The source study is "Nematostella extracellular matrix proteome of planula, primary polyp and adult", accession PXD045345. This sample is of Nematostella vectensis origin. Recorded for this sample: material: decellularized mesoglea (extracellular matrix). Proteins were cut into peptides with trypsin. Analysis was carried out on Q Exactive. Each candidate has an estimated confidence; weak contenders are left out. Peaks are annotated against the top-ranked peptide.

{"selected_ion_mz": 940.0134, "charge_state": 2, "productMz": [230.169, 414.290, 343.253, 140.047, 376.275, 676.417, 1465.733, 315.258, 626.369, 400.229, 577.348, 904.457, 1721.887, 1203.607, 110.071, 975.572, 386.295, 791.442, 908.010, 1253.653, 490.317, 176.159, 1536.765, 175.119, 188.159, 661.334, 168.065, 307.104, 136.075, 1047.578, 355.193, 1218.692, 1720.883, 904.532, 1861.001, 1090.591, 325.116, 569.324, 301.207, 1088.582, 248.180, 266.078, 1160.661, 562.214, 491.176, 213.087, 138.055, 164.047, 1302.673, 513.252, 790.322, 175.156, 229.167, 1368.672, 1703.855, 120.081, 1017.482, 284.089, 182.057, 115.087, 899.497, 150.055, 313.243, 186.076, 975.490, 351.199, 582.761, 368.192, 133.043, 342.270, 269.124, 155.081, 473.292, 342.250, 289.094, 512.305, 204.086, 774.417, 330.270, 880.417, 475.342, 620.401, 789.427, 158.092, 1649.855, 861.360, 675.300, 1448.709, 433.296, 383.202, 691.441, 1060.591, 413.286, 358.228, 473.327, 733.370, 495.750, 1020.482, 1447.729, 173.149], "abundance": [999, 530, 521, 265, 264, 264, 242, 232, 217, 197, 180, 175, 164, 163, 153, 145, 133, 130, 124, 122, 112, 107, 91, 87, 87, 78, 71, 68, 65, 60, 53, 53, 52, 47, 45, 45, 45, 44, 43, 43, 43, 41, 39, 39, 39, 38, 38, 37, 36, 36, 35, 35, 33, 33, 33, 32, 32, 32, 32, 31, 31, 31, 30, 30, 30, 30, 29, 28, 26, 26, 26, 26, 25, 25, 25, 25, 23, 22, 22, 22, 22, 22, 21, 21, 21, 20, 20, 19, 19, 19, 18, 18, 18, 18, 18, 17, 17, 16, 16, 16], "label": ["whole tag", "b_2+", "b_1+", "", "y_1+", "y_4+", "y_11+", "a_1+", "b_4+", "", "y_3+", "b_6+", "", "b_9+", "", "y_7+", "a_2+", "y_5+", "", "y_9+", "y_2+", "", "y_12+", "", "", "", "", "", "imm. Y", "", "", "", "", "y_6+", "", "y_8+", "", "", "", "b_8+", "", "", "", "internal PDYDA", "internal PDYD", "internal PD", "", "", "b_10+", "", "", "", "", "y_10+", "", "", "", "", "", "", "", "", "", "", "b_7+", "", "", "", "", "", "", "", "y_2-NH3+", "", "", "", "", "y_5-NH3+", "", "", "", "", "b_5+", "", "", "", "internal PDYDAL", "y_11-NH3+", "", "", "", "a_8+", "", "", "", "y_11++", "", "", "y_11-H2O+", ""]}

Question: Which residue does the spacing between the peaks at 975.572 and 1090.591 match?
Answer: The gap equals 115.019 and corresponds to aspartate (D), which has a residue mass of 115.027.

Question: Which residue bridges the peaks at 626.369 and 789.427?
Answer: The difference is 163.058, which corresponds to tyrosine (Y), residue mass 163.063.

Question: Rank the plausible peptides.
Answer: (tmt)-LAPDYDALDVSNK(tmt) 99%

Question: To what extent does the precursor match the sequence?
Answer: Error -1.0 ppm vs. calculated m/z 940.0143.